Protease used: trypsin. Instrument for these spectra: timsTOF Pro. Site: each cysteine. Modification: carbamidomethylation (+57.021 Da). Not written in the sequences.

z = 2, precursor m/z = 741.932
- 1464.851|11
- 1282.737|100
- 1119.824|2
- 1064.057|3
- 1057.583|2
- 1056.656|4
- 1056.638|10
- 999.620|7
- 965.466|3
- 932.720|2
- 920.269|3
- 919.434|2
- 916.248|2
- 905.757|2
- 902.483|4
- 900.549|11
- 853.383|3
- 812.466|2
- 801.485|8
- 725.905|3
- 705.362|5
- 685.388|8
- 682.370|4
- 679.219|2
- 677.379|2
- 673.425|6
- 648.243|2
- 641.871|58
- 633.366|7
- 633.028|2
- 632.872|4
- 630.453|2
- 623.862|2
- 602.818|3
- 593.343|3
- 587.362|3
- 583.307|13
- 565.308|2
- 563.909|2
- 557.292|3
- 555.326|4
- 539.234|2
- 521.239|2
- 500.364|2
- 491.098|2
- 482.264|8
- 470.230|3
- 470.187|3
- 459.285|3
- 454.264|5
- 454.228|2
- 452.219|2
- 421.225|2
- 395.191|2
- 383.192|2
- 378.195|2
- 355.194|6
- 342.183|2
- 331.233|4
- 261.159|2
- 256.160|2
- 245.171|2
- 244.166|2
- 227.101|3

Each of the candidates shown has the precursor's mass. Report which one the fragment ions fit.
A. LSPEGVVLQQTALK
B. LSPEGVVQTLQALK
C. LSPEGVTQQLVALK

LSPEGVVQTLQALK (B). b and y ions that find a matching peak: 11 for A, 13 for B and 9 for C.

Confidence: near certain, 99%
Matched peaks: 1282.74 [y12], 641.87 [y12 2+], 583.31 [b6], 900.55 [y8], 1056.64 [y10], 482.26 [internal-PEGVV], 685.39 [y13 2+], 801.49 [y7], 633.37 [y12-NH3 2+], 999.62 [y9], 673.43 [y6], 682.37 [b7], 632.87 [y12-H2O 2+], 331.23 [y3], 459.29 [y4], 227.10 [internal-PE], 593.34 [y11 2+], 383.19 [internal-PEGV]